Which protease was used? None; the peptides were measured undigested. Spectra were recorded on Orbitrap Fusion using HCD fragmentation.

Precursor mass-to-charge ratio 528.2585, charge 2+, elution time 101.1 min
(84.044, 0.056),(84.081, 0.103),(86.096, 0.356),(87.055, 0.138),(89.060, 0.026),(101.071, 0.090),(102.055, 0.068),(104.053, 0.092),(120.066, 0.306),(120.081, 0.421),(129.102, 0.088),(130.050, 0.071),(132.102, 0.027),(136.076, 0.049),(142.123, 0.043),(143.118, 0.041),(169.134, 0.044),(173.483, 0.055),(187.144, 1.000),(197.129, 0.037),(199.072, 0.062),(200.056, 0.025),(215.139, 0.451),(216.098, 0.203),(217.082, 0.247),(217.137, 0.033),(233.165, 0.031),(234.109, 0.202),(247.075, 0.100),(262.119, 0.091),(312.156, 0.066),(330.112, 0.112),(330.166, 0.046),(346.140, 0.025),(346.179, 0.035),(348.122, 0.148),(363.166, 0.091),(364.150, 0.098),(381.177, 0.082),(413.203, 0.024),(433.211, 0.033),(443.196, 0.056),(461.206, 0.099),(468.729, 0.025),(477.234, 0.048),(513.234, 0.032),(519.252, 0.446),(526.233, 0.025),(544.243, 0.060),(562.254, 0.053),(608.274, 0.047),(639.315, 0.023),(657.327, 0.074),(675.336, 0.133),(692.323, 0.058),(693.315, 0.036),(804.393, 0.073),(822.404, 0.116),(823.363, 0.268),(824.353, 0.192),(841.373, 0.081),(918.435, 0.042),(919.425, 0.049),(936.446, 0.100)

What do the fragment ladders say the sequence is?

Precursor at m/z 528.2585 and 2+, hence neutral mass 1054.502 Da.

y ladder (C-terminus first), start = water + proton (19.018):
y1 120.066: +101.048 = T
y2 234.109: +114.043 = N
y3 381.177: +147.068 = F
y(n) 841.373: +460.196 = an unassigned stretch
MH+ - last y ion: 214.14 = a gap (could be L/I + T, in either order)

For the b series, read from the N-terminus and start from a proton (1.007):
b2 215.139: +214.132 = a gap (could be L/I + T, in either order)
b3 346.179: +131.040 = M
b4 461.206: +115.027 = D
b5 562.254: +101.048 = T
b6 675.336: +113.082 = L/I
b7 822.404: +147.068 = F
b8 936.446: +114.042 = N
Difference between MH+ less water and the last b ion: 101.05 = T

Partial sequence: {214.132}MDTLFNT. Leu and Ile weigh the same, so both are written L.

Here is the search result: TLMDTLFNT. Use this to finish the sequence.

214.132 Da is TL, whose residues add up to 214.132.
The peptide's calculated mass is 1054.500 Da.

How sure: 99%
Ions assigned: 86.096 is imm(L/I); 87.055 is imm(N); 102.055 is y1-H2O; 104.053 is imm(M); 120.066 is y1; 120.081 is imm(F); 187.144 is a2; 197.129 is b2-H2O; 215.139 is b2; 216.098 is y2-H2O; 217.082 is y2-NH3; 234.109 is y2; 247.075 is MD internal; 262.119 is FN internal; 312.156 is DTL-H2O internal; 330.112 is MDT-H2O internal; 330.166 is DTL internal; 346.179 is b3; 348.122 is MDT internal; 363.166 is y3-H2O; 364.150 is y3-NH3; 381.177 is y3; 433.211 is a4; 443.196 is b4-H2O; 461.206 is b4; 477.234 is y4-NH3; 519.252 is prec-H2O^2; 544.243 is b5-H2O; 562.254 is b5; 657.327 is b6-H2O; 675.336 is b6; 692.323 is y6-H2O; 693.315 is y6-NH3; 804.393 is b7-H2O; 822.404 is b7; 823.363 is y7-H2O; 824.353 is y7-NH3; 841.373 is y7; 918.435 is b8-H2O; 919.425 is b8-NH3; 936.446 is b8